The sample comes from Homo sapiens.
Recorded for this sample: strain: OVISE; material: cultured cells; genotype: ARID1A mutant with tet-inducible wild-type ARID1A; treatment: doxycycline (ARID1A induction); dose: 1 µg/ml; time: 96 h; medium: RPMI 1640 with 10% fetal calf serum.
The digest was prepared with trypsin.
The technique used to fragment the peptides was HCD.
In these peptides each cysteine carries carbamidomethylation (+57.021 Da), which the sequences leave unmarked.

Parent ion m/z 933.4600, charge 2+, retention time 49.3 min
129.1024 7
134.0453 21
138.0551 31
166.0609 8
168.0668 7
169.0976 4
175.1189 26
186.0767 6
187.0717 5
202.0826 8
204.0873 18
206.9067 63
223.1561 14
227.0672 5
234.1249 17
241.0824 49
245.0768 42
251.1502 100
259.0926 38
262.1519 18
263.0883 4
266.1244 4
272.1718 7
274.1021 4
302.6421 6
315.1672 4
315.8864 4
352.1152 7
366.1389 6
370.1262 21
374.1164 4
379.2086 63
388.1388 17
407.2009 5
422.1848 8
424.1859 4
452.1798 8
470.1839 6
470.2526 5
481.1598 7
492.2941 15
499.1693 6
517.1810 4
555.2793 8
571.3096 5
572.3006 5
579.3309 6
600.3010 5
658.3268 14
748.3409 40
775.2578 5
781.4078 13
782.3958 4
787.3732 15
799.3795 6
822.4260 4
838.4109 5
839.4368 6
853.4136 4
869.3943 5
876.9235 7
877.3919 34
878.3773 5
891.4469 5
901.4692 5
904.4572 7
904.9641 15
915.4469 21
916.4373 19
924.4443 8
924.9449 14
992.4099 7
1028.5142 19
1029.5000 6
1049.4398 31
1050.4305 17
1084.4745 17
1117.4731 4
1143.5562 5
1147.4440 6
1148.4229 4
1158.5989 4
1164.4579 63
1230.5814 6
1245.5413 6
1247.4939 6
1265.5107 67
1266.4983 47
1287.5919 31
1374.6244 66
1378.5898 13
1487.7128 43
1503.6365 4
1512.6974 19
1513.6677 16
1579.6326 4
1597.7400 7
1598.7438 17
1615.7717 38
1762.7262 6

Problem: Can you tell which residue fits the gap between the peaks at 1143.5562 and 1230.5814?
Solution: Delta = 87.0252; match: serine (S) (residue mass 87.0320).

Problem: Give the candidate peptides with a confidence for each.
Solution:
  LHQLSGSDQLESTAHSR [99%]

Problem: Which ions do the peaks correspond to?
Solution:
m/z 175.1189: y1
m/z 262.1519: y2
m/z 470.2526: y4
m/z 658.3268: y6
m/z 787.3732: y7
m/z 1028.5142: y9
m/z 1143.5562: y10
m/z 1230.5814: y11
m/z 1287.5919: y12
m/z 1374.6244: y13
m/z 1487.7128: y14
m/z 1615.7717: y15
m/z 876.9235: y16²⁺
m/z 251.1502: b2
m/z 379.2086: b3
m/z 492.2941: b4
m/z 579.3309: b5
m/z 838.4109: b8
m/z 1597.7400: y15-H2O
m/z 1598.7438: y15-NH3
m/z 799.3795: y15-H2O²⁺
m/z 223.1561: a2
m/z 924.4443: precursor-H2O²⁺
m/z 924.9449: precursor-NH3²⁺

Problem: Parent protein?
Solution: C-Jun-amino-terminal kinase-interacting protein 4 (SPAG9, O60271), residues 179 to 195.